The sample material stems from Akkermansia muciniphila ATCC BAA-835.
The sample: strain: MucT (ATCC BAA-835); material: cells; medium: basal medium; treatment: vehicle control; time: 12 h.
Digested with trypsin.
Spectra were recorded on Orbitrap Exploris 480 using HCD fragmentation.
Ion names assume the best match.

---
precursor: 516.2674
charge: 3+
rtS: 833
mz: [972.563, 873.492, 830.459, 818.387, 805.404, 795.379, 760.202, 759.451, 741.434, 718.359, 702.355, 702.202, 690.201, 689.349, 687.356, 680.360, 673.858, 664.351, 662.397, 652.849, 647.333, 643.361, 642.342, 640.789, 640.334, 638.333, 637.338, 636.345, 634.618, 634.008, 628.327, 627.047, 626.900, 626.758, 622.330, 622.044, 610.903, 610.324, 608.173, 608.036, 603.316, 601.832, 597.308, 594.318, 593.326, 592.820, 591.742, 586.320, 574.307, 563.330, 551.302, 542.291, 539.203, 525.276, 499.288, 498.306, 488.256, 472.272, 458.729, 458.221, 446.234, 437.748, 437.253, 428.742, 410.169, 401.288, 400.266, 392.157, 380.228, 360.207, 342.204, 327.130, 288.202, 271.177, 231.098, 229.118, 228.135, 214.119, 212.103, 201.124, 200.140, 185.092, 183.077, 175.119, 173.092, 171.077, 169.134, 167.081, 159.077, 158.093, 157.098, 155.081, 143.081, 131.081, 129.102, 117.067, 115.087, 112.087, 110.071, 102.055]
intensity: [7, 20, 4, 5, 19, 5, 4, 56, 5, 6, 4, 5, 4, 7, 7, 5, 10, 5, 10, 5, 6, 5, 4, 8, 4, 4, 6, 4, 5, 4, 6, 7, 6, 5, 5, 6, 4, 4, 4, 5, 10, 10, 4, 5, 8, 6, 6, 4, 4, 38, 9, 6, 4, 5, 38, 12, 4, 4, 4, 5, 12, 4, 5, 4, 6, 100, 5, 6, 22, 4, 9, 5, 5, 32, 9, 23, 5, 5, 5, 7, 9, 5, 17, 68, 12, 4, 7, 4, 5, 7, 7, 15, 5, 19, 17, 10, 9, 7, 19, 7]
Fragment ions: a1 102.055, imm R-17 112.087, y1-18 129.102, a2 173.092, b2-18 183.077, b4-18 327.130, y6^2 380.228, y3 400.266, y7-17^2 428.742, y7^2 437.253, y9^2 551.302, y4 563.330, y10-18^2 592.820, y10-18^2 13C 593.326, y10^2 601.832, y11-18^2 636.345, y5 662.397, y12^2 673.858, y6 759.451, y7 873.492, y8 972.563
Proposed peptides: {"EAGSTEVNPVYRPK": 0.99}
Elemental formula: C67H107N19O23; Matched intensity: 28%; Bonds covered: 9 of 13; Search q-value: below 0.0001; Protein match: Glycosyl transferase family 51 (Amuc_2122, B2UPQ3); Location: 500-513; Species: Akkermansia muciniphila; Order taken from the database: E1-A2, G3-S4, R12-K14